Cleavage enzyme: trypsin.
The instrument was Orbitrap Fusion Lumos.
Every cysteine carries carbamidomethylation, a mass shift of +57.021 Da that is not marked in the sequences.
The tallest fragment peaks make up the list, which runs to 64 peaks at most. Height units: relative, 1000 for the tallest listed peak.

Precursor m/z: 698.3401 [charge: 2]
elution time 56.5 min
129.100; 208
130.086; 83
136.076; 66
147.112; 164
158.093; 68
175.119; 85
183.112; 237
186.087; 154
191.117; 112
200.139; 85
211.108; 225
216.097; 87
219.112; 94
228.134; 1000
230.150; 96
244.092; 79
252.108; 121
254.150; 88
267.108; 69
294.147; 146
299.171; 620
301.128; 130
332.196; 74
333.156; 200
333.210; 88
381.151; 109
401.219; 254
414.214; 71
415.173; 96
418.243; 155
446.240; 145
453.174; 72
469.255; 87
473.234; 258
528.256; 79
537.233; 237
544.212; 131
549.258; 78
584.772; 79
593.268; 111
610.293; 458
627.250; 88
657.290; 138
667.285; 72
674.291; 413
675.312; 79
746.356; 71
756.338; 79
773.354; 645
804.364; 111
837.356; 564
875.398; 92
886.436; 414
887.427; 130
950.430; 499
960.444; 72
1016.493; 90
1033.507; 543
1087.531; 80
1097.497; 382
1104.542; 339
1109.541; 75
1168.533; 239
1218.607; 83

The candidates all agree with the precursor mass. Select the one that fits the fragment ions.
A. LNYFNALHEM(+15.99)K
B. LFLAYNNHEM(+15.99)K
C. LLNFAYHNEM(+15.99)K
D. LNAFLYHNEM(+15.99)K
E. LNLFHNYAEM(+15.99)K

Candidate D. Matched b and y ion counts: 5 for A, 3 for B, 5 for C, 13 for D and 6 for E.

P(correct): 99%
Peak assignments:
129.100,y1-H2O
130.086,y1-NH3
136.076,imm Y
147.112,y1
158.093,int NA-CO
186.087,int NA
191.117,int AF-CO
200.139,a2
211.108,b2-NH3
216.097,int NE-CO
219.112,int AF
228.134,b2
230.150,y2-CH4SO
244.092,int NE
252.108,int HN
294.147,y2
299.171,b3
301.128,int YH
332.196,int AFL
333.156,int NAF
381.151,int HNE
414.214,int LYH
415.173,int YHN
418.243,a4
446.240,b4
473.234,y4-CH4SO
528.256,int LYHN
537.233,y4
544.212,int YHNE
549.258,y8++
584.772,y9++
610.293,y5-CH4SO
674.291,y5
773.354,y6-CH4SO
837.356,y6
886.436,y7-CH4SO
950.430,y7
1033.507,y8-CH4SO
1097.497,y8
1104.542,y9-CH4SO
1168.533,y9